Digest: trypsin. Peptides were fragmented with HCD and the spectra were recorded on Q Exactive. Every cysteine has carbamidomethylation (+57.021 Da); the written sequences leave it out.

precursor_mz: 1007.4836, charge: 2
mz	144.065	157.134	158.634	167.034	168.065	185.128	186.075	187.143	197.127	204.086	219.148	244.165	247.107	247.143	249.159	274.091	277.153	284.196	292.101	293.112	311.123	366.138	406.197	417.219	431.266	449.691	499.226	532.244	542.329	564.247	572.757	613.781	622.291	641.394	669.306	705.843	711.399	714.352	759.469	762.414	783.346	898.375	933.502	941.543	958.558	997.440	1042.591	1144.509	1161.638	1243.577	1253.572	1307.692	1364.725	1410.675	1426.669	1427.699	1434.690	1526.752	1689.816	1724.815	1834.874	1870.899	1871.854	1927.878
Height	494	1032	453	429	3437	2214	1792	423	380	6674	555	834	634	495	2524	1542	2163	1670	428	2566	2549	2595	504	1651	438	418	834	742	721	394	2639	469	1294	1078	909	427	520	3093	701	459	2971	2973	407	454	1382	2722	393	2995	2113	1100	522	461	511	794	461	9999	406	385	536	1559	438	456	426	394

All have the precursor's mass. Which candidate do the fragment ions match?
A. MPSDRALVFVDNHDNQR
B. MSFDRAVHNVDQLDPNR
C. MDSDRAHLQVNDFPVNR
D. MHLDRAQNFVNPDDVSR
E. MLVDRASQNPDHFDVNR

A
The b and y ions that match come to 13 for A, 0 for B, 0 for C, 0 for D and 0 for E.

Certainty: 0.99
Assigned peaks:
1427.70 → y12
714.35 → y12++
1144.51 → y9
898.38 → y7
783.35 → y6
997.44 → y8
572.76 → y9++
185.13 → internal-AL
284.20 → internal-ALV
417.22 → y3
622.29 → y10++
1243.58 → y10
157.13 → internal-AL-CO
669.31 → y5
499.23 → y8++
1410.68 → y12-NH3
532.24 → y4
219.15 → internal-VF-CO
247.14 → internal-VF
613.78 → y10-NH3++
431.27 → internal-ALVF
705.84 → y12-NH3++
564.25 → y9-NH3++